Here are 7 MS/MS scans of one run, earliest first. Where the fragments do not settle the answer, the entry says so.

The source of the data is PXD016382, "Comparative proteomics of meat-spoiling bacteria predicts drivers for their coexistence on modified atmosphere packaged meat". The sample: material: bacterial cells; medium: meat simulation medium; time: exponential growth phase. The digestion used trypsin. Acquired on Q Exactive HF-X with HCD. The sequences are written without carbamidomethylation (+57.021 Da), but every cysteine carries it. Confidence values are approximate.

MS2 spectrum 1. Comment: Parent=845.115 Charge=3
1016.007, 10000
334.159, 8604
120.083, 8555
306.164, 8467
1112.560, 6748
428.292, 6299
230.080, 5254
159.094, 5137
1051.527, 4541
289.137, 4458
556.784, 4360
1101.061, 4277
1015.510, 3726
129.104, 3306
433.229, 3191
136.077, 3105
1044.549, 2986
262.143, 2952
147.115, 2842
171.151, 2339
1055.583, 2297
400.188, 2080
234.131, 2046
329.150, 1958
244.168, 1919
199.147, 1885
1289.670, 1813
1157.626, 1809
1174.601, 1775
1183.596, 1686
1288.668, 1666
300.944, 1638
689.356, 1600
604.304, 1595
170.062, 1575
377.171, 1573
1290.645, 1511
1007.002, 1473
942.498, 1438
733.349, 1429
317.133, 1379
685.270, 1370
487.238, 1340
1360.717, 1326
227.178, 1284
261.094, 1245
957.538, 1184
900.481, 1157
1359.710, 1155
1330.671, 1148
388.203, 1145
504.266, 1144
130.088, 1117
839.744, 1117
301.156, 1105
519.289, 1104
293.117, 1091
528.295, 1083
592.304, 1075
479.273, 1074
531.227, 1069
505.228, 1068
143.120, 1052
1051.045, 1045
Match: VVAADKEGATIFFAPDDEIDPAIK as its M+1 isotope
Match confidence: highly likely
Mods: none
Calculated mass: 2531.2795 Da
Bond coverage: 10 of 23
Taxon: Carnobacterium maltaromaticum
Ions assigned:
1016.007, 10000 [unassigned]
334.159, 8604 [unassigned]
120.083, 8555 [F immonium]
306.164, 8467 [unassigned]
1112.560, 6748 [y10]
428.292, 6299 [y4]
230.080, 5254 [unassigned]
159.094, 5137 [unassigned]
1051.527, 4541 [unassigned]
289.137, 4458 [unassigned]
556.784, 4360 [y10(2+)]
1101.061, 4277 [unassigned]
1015.510, 3726 [y9]
129.104, 3306 [y1-H2O]
433.229, 3191 [unassigned]
136.077, 3105 [unassigned]
1044.549, 2986 [unassigned]
262.143, 2952 [unassigned]
147.115, 2842 [y1]
171.151, 2339 [a2]
1055.583, 2297 [b11]
400.188, 2080 [unassigned]
234.131, 2046 [unassigned]
329.150, 1958 [unassigned]
244.168, 1919 [unassigned]
199.147, 1885 [b2]
1289.670, 1813 [unassigned]
1157.626, 1809 [unassigned]
1174.601, 1775 [unassigned]
1183.596, 1686 [y11]
1288.668, 1666 [unassigned]
300.944, 1638 [unassigned]
689.356, 1600 [unassigned]
604.304, 1595 [unassigned]
170.062, 1575 [unassigned]
377.171, 1573 [unassigned]
1290.645, 1511 [unassigned]
1007.002, 1473 [unassigned]
942.498, 1438 [b10]
733.349, 1429 [unassigned]
317.133, 1379 [unassigned]
685.270, 1370 [unassigned]
487.238, 1340 [unassigned]
1360.717, 1326 [unassigned]
227.178, 1284 [unassigned]
261.094, 1245 [unassigned]
957.538, 1184 [unassigned]
900.481, 1157 [y8]
1359.710, 1155 [unassigned]
1330.671, 1148 [y12]
388.203, 1145 [unassigned]
504.266, 1144 [unassigned]
130.088, 1117 [y1-NH3]
839.744, 1117 [unassigned]
301.156, 1105 [unassigned]
519.289, 1104 [b11-H2O(2+)]
293.117, 1091 [unassigned]
528.295, 1083 [b11(2+)]
592.304, 1075 [y11(2+)]
479.273, 1074 [internal-IFFA]
531.227, 1069 [unassigned]
505.228, 1068 [unassigned]
143.120, 1052 [unassigned]
1051.045, 1045 [unassigned]

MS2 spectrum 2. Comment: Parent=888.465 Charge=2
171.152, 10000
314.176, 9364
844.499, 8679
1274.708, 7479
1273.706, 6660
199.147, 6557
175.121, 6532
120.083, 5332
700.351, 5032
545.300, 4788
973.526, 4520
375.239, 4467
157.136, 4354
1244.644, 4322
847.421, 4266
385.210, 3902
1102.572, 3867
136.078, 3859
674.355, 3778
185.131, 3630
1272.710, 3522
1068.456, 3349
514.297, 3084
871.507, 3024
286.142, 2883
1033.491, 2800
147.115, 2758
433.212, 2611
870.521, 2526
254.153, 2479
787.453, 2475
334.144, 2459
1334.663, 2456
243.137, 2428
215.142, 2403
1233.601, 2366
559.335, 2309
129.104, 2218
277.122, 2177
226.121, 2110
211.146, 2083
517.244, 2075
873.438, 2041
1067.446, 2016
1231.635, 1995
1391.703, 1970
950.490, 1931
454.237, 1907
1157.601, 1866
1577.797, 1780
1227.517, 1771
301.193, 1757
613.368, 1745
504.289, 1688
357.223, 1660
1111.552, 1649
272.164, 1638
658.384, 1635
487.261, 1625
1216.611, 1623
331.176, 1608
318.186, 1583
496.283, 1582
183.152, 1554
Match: VVDAFSTNFHLPQSTL
Match confidence: highly likely
Mods: none
Calculated mass: 1774.8890 Da
Bond coverage: 7 of 15
Taxon: Carnobacterium maltaromaticum
Ions assigned:
171.152, 10000 [a2]
314.176, 9364 [b3]
844.499, 8679 [unassigned]
1274.708, 7479 [unassigned]
1273.706, 6660 [unassigned]
199.147, 6557 [b2]
175.121, 6532 [unassigned]
120.083, 5332 [F immonium]
700.351, 5032 [unassigned]
545.300, 4788 [y5]
973.526, 4520 [unassigned]
375.239, 4467 [unassigned]
157.136, 4354 [unassigned]
1244.644, 4322 [y11]
847.421, 4266 [unassigned]
385.210, 3902 [b4]
1102.572, 3867 [unassigned]
136.078, 3859 [unassigned]
674.355, 3778 [unassigned]
185.131, 3630 [unassigned]
1272.710, 3522 [unassigned]
1068.456, 3349 [unassigned]
514.297, 3084 [unassigned]
871.507, 3024 [unassigned]
286.142, 2883 [internal-VDA]
1033.491, 2800 [unassigned]
147.115, 2758 [unassigned]
433.212, 2611 [internal-VDAF]
870.521, 2526 [unassigned]
254.153, 2479 [unassigned]
787.453, 2475 [unassigned]
334.144, 2459 [internal-DAF]
1334.663, 2456 [unassigned]
243.137, 2428 [unassigned]
215.142, 2403 [y2-H2O]
1233.601, 2366 [unassigned]
559.335, 2309 [unassigned]
129.104, 2218 [unassigned]
277.122, 2177 [unassigned]
226.121, 2110 [unassigned]
211.146, 2083 [unassigned]
517.244, 2075 [unassigned]
873.438, 2041 [unassigned]
1067.446, 2016 [unassigned]
1231.635, 1995 [b11]
1391.703, 1970 [y12]
950.490, 1931 [unassigned]
454.237, 1907 [unassigned]
1157.601, 1866 [y10]
1577.797, 1780 [y14]
1227.517, 1771 [unassigned]
301.193, 1757 [unassigned]
613.368, 1745 [unassigned]
504.289, 1688 [unassigned]
357.223, 1660 [unassigned]
1111.552, 1649 [unassigned]
272.164, 1638 [unassigned]
658.384, 1635 [y6]
487.261, 1625 [unassigned]
1216.611, 1623 [unassigned]
331.176, 1608 [unassigned]
318.186, 1583 [unassigned]
496.283, 1582 [unassigned]
183.152, 1554 [unassigned]

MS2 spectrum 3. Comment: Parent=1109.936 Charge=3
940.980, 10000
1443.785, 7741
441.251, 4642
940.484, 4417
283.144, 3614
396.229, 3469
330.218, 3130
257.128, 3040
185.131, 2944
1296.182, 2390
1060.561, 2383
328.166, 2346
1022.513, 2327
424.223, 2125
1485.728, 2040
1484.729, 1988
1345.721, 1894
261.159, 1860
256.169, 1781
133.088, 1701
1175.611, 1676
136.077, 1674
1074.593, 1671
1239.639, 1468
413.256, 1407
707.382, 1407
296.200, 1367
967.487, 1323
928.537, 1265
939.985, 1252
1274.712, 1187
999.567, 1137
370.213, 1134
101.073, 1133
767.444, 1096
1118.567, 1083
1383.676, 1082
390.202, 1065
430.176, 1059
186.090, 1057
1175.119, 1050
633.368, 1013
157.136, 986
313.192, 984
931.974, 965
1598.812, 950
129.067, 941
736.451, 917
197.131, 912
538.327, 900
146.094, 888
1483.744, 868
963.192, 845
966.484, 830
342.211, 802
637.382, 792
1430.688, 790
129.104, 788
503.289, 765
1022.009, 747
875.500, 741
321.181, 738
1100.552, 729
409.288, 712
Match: LAAGQPVVIETQPENDYKVTVAQLEAQLSSK as its M+1 isotope
Match confidence: highly likely
Mods: none
Calculated mass: 3325.7406 Da
Bond coverage: 14 of 30
Taxon: Carnobacterium maltaromaticum
Ions assigned:
940.980, 10000 [unassigned]
1443.785, 7741 [y26(2+)]
441.251, 4642 [b5]
940.484, 4417 [unassigned]
283.144, 3614 [internal-GQP]
396.229, 3469 [unassigned]
330.218, 3130 [unassigned]
257.128, 3040 [internal-AGQ]
185.131, 2944 [b2]
1296.182, 2390 [y23(2+)]
1060.561, 2383 [y19(2+)]
328.166, 2346 [internal-AAGQ]
1022.513, 2327 [unassigned]
424.223, 2125 [b5-NH3]
1485.728, 2040 [unassigned]
1484.729, 1988 [unassigned]
1345.721, 1894 [y24(2+)]
261.159, 1860 [unassigned]
256.169, 1781 [b3]
133.088, 1701 [unassigned]
1175.611, 1676 [y21(2+) iso1]
136.077, 1674 [Y immonium]
1074.593, 1671 [y10]
1239.639, 1468 [y22(2+)]
413.256, 1407 [a5]
707.382, 1407 [unassigned]
296.200, 1367 [internal-PVV]
967.487, 1323 [unassigned]
928.537, 1265 [unassigned]
939.985, 1252 [unassigned]
1274.712, 1187 [y12]
999.567, 1137 [unassigned]
370.213, 1134 [unassigned]
101.073, 1133 [Q immonium]
767.444, 1096 [unassigned]
1118.567, 1083 [unassigned]
1383.676, 1082 [unassigned]
390.202, 1065 [unassigned]
430.176, 1059 [unassigned]
186.090, 1057 [unassigned]
1175.119, 1050 [y21(2+)]
633.368, 1013 [y6]
157.136, 986 [a2]
313.192, 984 [b4]
931.974, 965 [unassigned]
1598.812, 950 [unassigned]
129.067, 941 [unassigned]
736.451, 917 [b8]
197.131, 912 [unassigned]
538.327, 900 [unassigned]
146.094, 888 [unassigned]
1483.744, 868 [unassigned]
963.192, 845 [unassigned]
966.484, 830 [unassigned]
342.211, 802 [unassigned]
637.382, 792 [b7]
1430.688, 790 [unassigned]
129.104, 788 [y1-H2O]
503.289, 765 [unassigned]
1022.009, 747 [unassigned]
875.500, 741 [y8]
321.181, 738 [y3]
1100.552, 729 [unassigned]
409.288, 712 [internal-PVVI]

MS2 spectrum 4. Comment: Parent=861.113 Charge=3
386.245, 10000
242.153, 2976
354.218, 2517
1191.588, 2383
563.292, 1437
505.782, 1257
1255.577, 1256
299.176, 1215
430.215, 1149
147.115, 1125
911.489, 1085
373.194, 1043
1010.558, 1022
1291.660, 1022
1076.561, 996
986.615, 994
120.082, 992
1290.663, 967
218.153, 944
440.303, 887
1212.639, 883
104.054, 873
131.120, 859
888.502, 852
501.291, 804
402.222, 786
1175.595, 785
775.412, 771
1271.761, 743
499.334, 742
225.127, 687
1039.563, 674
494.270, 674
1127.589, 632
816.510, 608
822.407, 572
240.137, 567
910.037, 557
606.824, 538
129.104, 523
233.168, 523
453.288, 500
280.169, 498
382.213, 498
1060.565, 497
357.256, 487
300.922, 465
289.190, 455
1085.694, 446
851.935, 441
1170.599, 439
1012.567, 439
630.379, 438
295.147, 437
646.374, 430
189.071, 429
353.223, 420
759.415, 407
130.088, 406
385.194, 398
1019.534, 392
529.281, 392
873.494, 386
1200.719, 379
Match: RLGIPMENVMAIGDNFNDVSM(ox)LK as its M+1 isotope
Match confidence: highly likely
Mods: oxidation on M21
Calculated mass: 2579.2546 Da
Bond coverage: 8 of 22
Taxon: Carnobacterium maltaromaticum
Ions assigned:
386.245, 10000 [unassigned]
242.153, 2976 [unassigned]
354.218, 2517 [unassigned]
1191.588, 2383 [unassigned]
563.292, 1437 [unassigned]
505.782, 1257 [b9(2+)]
1255.577, 1256 [y11]
299.176, 1215 [unassigned]
430.215, 1149 [unassigned]
147.115, 1125 [y1]
911.489, 1085 [b8]
373.194, 1043 [unassigned]
1010.558, 1022 [b9]
1291.660, 1022 [unassigned]
1076.561, 996 [unassigned]
986.615, 994 [unassigned]
120.082, 992 [F immonium]
1290.663, 967 [unassigned]
218.153, 944 [unassigned]
440.303, 887 [b4]
1212.639, 883 [b11]
104.054, 873 [M immonium]
131.120, 859 [unassigned]
888.502, 852 [unassigned]
501.291, 804 [unassigned]
402.222, 786 [unassigned]
1175.595, 785 [unassigned]
775.412, 771 [unassigned]
1271.761, 743 [unassigned]
499.334, 742 [unassigned]
225.127, 687 [unassigned]
1039.563, 674 [unassigned]
494.270, 674 [y4]
1127.589, 632 [unassigned]
816.510, 608 [unassigned]
822.407, 572 [y7]
240.137, 567 [unassigned]
910.037, 557 [unassigned]
606.824, 538 [b11(2+)]
129.104, 523 [y1-H2O]
233.168, 523 [unassigned]
453.288, 500 [unassigned]
280.169, 498 [unassigned]
382.213, 498 [unassigned]
1060.565, 497 [unassigned]
357.256, 487 [unassigned]
300.922, 465 [unassigned]
289.190, 455 [unassigned]
1085.694, 446 [unassigned]
851.935, 441 [unassigned]
1170.599, 439 [unassigned]
1012.567, 439 [unassigned]
630.379, 438 [unassigned]
295.147, 437 [unassigned]
646.374, 430 [unassigned]
189.071, 429 [unassigned]
353.223, 420 [unassigned]
759.415, 407 [unassigned]
130.088, 406 [y1-NH3]
385.194, 398 [unassigned]
1019.534, 392 [y9-CH4SO]
529.281, 392 [unassigned]
873.494, 386 [unassigned]
1200.719, 379 [unassigned]

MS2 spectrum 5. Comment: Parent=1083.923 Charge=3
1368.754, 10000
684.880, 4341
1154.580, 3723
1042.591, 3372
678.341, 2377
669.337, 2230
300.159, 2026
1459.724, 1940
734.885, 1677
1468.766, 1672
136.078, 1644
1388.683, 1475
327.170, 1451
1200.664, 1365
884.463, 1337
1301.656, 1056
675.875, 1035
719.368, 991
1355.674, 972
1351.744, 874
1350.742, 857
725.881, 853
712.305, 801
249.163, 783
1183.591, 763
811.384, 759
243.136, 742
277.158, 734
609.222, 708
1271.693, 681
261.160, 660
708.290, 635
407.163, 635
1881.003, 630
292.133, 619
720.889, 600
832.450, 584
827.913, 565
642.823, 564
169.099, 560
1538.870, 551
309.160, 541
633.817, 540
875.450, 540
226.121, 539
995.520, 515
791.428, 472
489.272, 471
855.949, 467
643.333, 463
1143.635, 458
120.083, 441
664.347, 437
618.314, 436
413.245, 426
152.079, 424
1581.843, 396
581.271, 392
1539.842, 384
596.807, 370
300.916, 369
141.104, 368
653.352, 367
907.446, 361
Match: YLTAGESHGPGLTAIIEGLPAGTPLLTEDINK as its M+1 isotope
Match confidence: almost certain
Mods: none
Calculated mass: 3247.6976 Da
Bond coverage: 18 of 31
Taxon: Carnobacterium maltaromaticum
Ions assigned:
1368.754, 10000 [y13]
684.880, 4341 [y13(2+)]
1154.580, 3723 [unassigned]
1042.591, 3372 [y9]
678.341, 2377 [b14(2+)]
669.337, 2230 [b14-H2O(2+)]
300.159, 2026 [internal-IEG]
1459.724, 1940 [unassigned]
734.885, 1677 [b15(2+)]
1468.766, 1672 [b15]
136.078, 1644 [Y immonium]
1388.683, 1475 [unassigned]
327.170, 1451 [internal-PAGT]
1200.664, 1365 [y11]
884.463, 1337 [b18(2+)]
1301.656, 1056 [unassigned]
675.875, 1035 [y13-H2O(2+)]
719.368, 991 [y6]
1355.674, 972 [b14]
1351.744, 874 [y13-NH3]
1350.742, 857 [y13-H2O]
725.881, 853 [b15-H2O(2+)]
712.305, 801 [unassigned]
249.163, 783 [a2]
1183.591, 763 [b12]
811.384, 759 [unassigned]
243.136, 742 [internal-IE]
277.158, 734 [b2]
609.222, 708 [unassigned]
1271.693, 681 [y12]
261.160, 660 [y2]
708.290, 635 [unassigned]
407.163, 635 [unassigned]
1881.003, 630 [b19]
292.133, 619 [unassigned]
720.889, 600 [unassigned]
832.450, 584 [y7]
827.913, 565 [unassigned]
642.823, 564 [b13(2+)]
169.099, 560 [internal-PA]
1538.870, 551 [y15]
309.160, 541 [unassigned]
633.817, 540 [b13-H2O(2+)]
875.450, 540 [b18-H2O(2+)]
226.121, 539 [internal-PAG]
995.520, 515 [unassigned]
791.428, 472 [b16(2+)]
489.272, 471 [y4]
855.949, 467 [b17(2+)]
643.333, 463 [unassigned]
1143.635, 458 [y10]
120.083, 441 [unassigned]
664.347, 437 [unassigned]
618.314, 436 [y5]
413.245, 426 [internal-IIEG]
152.079, 424 [unassigned]
1581.843, 396 [b16]
581.271, 392 [unassigned]
1539.842, 384 [unassigned]
596.807, 370 [unassigned]
300.916, 369 [unassigned]
141.104, 368 [internal-PA-CO]
653.352, 367 [unassigned]
907.446, 361 [unassigned]

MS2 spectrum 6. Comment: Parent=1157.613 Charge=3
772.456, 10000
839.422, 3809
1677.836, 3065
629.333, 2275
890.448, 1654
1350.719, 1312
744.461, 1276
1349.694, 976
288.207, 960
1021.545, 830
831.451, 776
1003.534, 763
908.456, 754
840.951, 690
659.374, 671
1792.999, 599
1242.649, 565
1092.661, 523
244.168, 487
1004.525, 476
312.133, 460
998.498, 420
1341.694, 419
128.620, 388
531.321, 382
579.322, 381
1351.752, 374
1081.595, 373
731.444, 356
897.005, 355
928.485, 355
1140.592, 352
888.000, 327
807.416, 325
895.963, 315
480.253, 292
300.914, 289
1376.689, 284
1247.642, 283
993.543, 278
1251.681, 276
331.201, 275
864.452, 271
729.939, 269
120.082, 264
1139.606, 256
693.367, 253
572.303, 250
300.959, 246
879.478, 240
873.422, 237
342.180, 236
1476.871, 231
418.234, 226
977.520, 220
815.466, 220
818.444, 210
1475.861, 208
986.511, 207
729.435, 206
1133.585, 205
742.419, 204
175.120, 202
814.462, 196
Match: RGNFALIPPDGLVNNTIPGFENCELSILSSPK as its M+1 isotope
Match confidence: highly likely
Mods: only the fixed ones
Calculated mass: 3468.7711 Da
Bond coverage: 14 of 31
Taxon: Carnobacterium maltaromaticum
Ions assigned:
772.456, 10000 [b7]
839.422, 3809 [y15(2+)]
1677.836, 3065 [y15]
629.333, 2275 [unassigned]
890.448, 1654 [unassigned]
1350.719, 1312 [unassigned]
744.461, 1276 [a7]
1349.694, 976 [y25(2+)]
288.207, 960 [unassigned]
1021.545, 830 [unassigned]
831.451, 776 [b16-H2O(2+)]
1003.534, 763 [unassigned]
908.456, 754 [unassigned]
840.951, 690 [unassigned]
659.374, 671 [b6]
1792.999, 599 [b17]
1242.649, 565 [unassigned]
1092.661, 523 [unassigned]
244.168, 487 [y2]
1004.525, 476 [unassigned]
312.133, 460 [unassigned]
998.498, 420 [unassigned]
1341.694, 419 [unassigned]
128.620, 388 [unassigned]
531.321, 382 [y5]
579.322, 381 [internal-PPDGLV]
1351.752, 374 [unassigned]
1081.595, 373 [b10]
731.444, 356 [y7]
897.005, 355 [b17(2+)]
928.485, 355 [unassigned]
1140.592, 352 [unassigned]
888.000, 327 [b17-H2O(2+)]
807.416, 325 [unassigned]
895.963, 315 [y16(2+)]
480.253, 292 [internal-PPDGL]
300.914, 289 [unassigned]
1376.689, 284 [y12]
1247.642, 283 [y11]
993.543, 278 [unassigned]
1251.681, 276 [b12]
331.201, 275 [y3]
864.452, 271 [unassigned]
729.939, 269 [unassigned]
120.082, 264 [F immonium]
1139.606, 256 [unassigned]
693.367, 253 [unassigned]
572.303, 250 [unassigned]
300.959, 246 [unassigned]
879.478, 240 [unassigned]
873.422, 237 [unassigned]
342.180, 236 [unassigned]
1476.871, 231 [unassigned]
418.234, 226 [y4]
977.520, 220 [unassigned]
815.466, 220 [unassigned]
818.444, 210 [unassigned]
1475.861, 208 [unassigned]
986.511, 207 [unassigned]
729.435, 206 [unassigned]
1133.585, 205 [y10]
742.419, 204 [unassigned]
175.120, 202 [unassigned]
814.462, 196 [unassigned]

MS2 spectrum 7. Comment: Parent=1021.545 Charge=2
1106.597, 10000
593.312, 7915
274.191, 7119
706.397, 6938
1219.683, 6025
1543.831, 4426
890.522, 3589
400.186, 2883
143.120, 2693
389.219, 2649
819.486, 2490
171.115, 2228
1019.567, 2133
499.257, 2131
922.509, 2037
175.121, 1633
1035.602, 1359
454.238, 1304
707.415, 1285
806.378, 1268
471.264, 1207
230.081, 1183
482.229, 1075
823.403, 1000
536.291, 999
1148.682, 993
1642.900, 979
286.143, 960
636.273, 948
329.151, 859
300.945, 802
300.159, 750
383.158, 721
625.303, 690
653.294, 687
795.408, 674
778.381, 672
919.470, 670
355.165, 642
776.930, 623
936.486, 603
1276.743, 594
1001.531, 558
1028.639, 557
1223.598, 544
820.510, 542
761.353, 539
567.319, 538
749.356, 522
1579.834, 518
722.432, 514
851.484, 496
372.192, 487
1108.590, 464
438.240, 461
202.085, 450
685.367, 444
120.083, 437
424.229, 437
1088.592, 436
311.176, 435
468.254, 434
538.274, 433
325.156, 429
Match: AVDNVN(-nh3)NIISEAILGFDVR
Match confidence: less likely
Other candidates: AVDNVNN(-nh3)IISEAILGFDVR - less likely
Ions assigned, assuming the first:
1106.597, 10000 [y10]
593.312, 7915 [y5]
274.191, 7119 [y2]
706.397, 6938 [y6]
1219.683, 6025 [y11]
1543.831, 4426 [y14]
890.522, 3589 [y8]
400.186, 2883 [b4]
143.120, 2693 [a2]
389.219, 2649 [y3]
819.486, 2490 [y7]
171.115, 2228 [b2]
1019.567, 2133 [y9]
499.257, 2131 [b5]
922.509, 2037 [unassigned]
175.121, 1633 [y1]
1035.602, 1359 [unassigned]
454.238, 1304 [unassigned]
707.415, 1285 [unassigned]
806.378, 1268 [b8-NH3]
471.264, 1207 [a5]
230.081, 1183 [internal-DN]
482.229, 1075 [b5-NH3]
823.403, 1000 [b8]
536.291, 999 [y4]
1148.682, 993 [unassigned]
1642.900, 979 [y15]
286.143, 960 [b3]
636.273, 948 [unassigned]
329.151, 859 [internal-VDN]
300.945, 802 [unassigned]
300.159, 750 [unassigned]
383.158, 721 [b4-NH3]
625.303, 690 [unassigned]
653.294, 687 [unassigned]
795.408, 674 [a8]
778.381, 672 [unassigned]
919.470, 670 [b9-NH3]
355.165, 642 [unassigned]
776.930, 623 [unassigned]
936.486, 603 [b9]
1276.743, 594 [unassigned]
1001.531, 558 [unassigned]
1028.639, 557 [unassigned]
1223.598, 544 [b12]
820.510, 542 [unassigned]
761.353, 539 [unassigned]
567.319, 538 [unassigned]
749.356, 522 [unassigned]
1579.834, 518 [unassigned]
722.432, 514 [unassigned]
851.484, 496 [unassigned]
372.192, 487 [y3-NH3]
1108.590, 464 [unassigned]
438.240, 461 [internal-N(-nh3)NII]
202.085, 450 [internal-DN-CO]
685.367, 444 [unassigned]
120.083, 437 [F immonium]
424.229, 437 [unassigned]
1088.592, 436 [y10-H2O]
311.176, 435 [unassigned]
468.254, 434 [unassigned]
538.274, 433 [unassigned]
325.156, 429 [internal-N(-nh3)NI]